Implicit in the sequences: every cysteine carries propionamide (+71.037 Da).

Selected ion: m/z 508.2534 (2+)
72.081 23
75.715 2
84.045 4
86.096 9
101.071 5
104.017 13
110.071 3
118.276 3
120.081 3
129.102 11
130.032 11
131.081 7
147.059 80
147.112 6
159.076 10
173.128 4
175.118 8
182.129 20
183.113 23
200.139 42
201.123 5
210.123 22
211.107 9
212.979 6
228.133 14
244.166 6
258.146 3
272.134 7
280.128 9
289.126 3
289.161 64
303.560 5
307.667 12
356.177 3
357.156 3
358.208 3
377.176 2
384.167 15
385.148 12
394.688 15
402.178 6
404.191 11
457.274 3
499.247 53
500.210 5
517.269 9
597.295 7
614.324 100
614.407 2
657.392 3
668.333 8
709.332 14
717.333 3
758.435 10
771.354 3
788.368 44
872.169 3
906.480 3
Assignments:
  614.324 y5
  289.161 y2
  499.247 parent-H2O^2
  788.368 y6
  200.139 a2
  72.081 immonium V
  210.123 b2-H2O
  384.167 b3-H2O
  394.688 y6^2
  228.133 b2
  709.332 b6-H2O
  307.667 y5^2
  404.191 y3
  86.096 immonium L/I
  517.269 y4
  211.107 b2-NH3
  175.118 y1
  272.134 y2-NH3
  597.295 y5-NH3
  402.178 b3
  101.071 a1
  84.045 immonium Q-NH3
Likeliest peptide: QVCPLDNR
Confidence: 99%
Theoretical neutral mass: 1014.4917 Da
Precursor mass error: +0.6 ppm
Matched intensity: 62%
Bond coverage: 6 of 7
Protein's organism: Bos taurus
Residues whose order the peaks leave open: Q1-V2
Probable second peptide in the scan: SAVTTVVNPK (2+, m/z 508.29): y1 147.112, b2 159.076, y2 244.166, b3 258.146, y3 358.208, y4 457.274, y6 657.392, y7 758.435

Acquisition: The sample comes from Bos taurus. Proteolysis was carried out with trypsin. The mass spectrometer was Q Exactive HF.